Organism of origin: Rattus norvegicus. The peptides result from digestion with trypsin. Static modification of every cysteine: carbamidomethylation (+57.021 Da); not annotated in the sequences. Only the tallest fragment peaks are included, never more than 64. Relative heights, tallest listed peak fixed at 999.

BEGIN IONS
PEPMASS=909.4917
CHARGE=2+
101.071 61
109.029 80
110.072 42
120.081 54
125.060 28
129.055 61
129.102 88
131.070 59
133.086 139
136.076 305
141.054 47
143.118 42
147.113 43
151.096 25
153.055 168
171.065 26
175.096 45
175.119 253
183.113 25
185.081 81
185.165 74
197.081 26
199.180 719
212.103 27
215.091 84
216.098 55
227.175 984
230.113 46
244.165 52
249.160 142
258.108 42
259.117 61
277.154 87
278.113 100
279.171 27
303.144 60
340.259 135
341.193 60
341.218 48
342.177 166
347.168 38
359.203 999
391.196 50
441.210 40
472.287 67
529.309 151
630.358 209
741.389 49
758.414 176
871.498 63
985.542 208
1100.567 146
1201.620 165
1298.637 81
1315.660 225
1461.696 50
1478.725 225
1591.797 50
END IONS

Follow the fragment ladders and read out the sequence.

Precursor (2+) at m/z 909.4917: neutral mass 1816.969 Da.

Start at 19.018 (water plus a proton) and follow the y series from the C-terminus:
y1 175.119: +156.101 = R
y3 359.203: +184.084 = tentatively P + S, order unknown
y4 472.287: +113.084 = L/I
y5 529.309: +57.022 = G
y6 630.358: +101.049 = T
y7 758.414: +128.056 = Q
y8 871.498: +113.084 = L/I
y9 985.542: +114.044 = N
y10 1100.567: +115.025 = tentatively D
y11 1201.620: +101.053 = T
y12 1315.660: +114.040 = N
y13 1478.725: +163.065 = Y
y14 1591.797: +113.072 = L/I
MH+ minus the last y ion: 226.18 = tentatively L/I + L/I

Stepping through the b ions from the N-terminus, beginning from a proton (1.007):
b2 227.175: +226.168 = tentatively L/I + L/I
b3 340.259: +113.084 = L/I

Combined: <gap 226.168>LYNT<gap 115.025>NLQTGL<gap 184.084>R. These steps give only the mass of each gap. Each L may be isoleucine.

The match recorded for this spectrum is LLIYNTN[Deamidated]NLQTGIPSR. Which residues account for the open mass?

226.168: LL, 226.168 by calculation
115.025: N[Deamidated], 115.027 by calculation
184.084: PS, 184.085 by calculation
Total: 1816.968 Da calculated, 1816.969 Da from the precursor.

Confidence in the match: almost certain, 98%
Assigned peaks:
imm. Q: 101.07
imm. Y: 136.08
y1: 175.12
a2: 199.18
internal QT-H2O: 212.10
internal NT: 216.10
b2: 227.18
internal QT: 230.11
internal IY-CO: 249.16
internal IY: 277.15
internal YN: 278.11
b3: 340.26
y3-H2O: 341.19
y3-NH3: 342.18
y3: 359.20
internal IYN: 391.20
y4: 472.29
y5: 529.31
y6: 630.36
y7-NH3: 741.39
y7: 758.41
y8: 871.50
y9: 985.54
y10: 1100.57
y11: 1201.62
y12-NH3: 1298.64
y12: 1315.66
y13-NH3: 1461.70
y13: 1478.73
y14: 1591.80